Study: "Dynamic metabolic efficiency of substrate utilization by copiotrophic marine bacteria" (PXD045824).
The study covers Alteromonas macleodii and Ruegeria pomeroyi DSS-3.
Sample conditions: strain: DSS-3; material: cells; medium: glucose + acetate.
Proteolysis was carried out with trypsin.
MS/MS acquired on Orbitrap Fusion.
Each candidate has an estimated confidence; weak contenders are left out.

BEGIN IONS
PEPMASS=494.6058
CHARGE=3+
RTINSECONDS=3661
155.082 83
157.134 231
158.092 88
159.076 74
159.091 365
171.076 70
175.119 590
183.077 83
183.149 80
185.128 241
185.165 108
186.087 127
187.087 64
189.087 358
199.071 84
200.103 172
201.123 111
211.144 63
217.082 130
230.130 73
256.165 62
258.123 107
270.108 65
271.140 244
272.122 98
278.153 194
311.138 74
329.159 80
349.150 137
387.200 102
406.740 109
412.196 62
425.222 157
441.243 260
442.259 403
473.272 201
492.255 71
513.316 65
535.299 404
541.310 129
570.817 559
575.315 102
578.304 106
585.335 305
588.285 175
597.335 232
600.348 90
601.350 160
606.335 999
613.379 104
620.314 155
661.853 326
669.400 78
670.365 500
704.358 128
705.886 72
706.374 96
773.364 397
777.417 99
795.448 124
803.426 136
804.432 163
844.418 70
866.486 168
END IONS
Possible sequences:
- AAQAAWAARPLAER [near certain, 99%]
Mods: none
Precursor mass error: +3.8 ppm
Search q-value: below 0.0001
Protein: Aldehyde dehydrogenase, putative (SPO2608, Q5LQ87)
Location: 36-49
Protein's organism: Ruegeria pomeroyi
Precursor neutral mass: 1480.796 Da
Order taken from the database: A8-R9, P10-E13
Peaks accounted for: 157.13 (LA-CO internal) | 158.09 (y1-NH3) | 159.09 (immonium W) | 175.12 (y1) | 183.15 (PL-CO internal) | 185.13 (LA internal) | 200.10 (AQ internal) | 211.14 (PL internal) | 230.13 (AW-CO internal) | 258.12 (AW internal) | 271.14 (b3) | 329.16 (AAW internal) | 406.74 (y7^2) | 442.26 (y8^2) | 535.30 (y9^2) | 570.82 (y10^2) | 585.34 (y5) | 597.34 (y11-H2O^2) | 606.34 (y11^2) | 661.85 (y12-NH3^2) | 670.37 (y12^2) | 705.89 (y13^2) | 795.45 (y7-NH3) | 866.49 (y8-NH3)